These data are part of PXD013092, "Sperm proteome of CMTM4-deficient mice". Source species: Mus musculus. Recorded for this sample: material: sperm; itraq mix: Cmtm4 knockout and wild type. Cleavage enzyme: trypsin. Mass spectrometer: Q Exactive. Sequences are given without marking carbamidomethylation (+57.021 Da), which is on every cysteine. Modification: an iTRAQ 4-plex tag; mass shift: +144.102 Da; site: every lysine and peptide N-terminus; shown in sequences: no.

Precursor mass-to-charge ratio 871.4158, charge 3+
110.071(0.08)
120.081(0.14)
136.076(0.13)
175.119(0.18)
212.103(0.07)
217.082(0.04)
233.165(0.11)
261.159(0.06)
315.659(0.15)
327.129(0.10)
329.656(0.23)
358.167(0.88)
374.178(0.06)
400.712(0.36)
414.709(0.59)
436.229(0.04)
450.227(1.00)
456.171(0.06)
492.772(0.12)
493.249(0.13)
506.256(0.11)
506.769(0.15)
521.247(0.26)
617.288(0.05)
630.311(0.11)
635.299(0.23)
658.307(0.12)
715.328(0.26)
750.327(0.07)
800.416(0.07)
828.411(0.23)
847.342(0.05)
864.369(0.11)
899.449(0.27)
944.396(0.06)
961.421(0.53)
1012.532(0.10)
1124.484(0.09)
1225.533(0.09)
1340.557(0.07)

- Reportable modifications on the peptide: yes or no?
  None.

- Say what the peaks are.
  110.071 imm. H, 120.081 imm. F, 136.076 imm. Y, 175.119 y1, 212.103 int(PN), 217.082 int(DT), 233.165 int(IF-CO), 261.159 int(IF), 327.129 int(PND), 329.656 b4^2+, 358.167 b5^2+, 374.178 b2, 414.709 b6^2+, 450.227 b7^2+, 456.171 int(PNDE), 493.249 a3, 506.256 y4, 506.769 b8^2+, 521.247 b3, 617.288 y5-H2O, 630.311 a4, 635.299 y5, 658.307 b4, 715.328 b5, 750.327 y6, 800.416 a6, 828.411 b6, 847.342 y7-NH3, 864.369 y7, 899.449 b7, 944.396 y8-NH3, 961.421 y8, 1012.532 b8, 1124.484 y9, 1225.533 y10, 1340.557 y11

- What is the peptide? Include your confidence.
  - DNFHGLAIFLDTYPNDETTER | near certain, 99%

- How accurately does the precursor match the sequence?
  From the calculated m/z, 871.4177, an error of -2.2 ppm follows.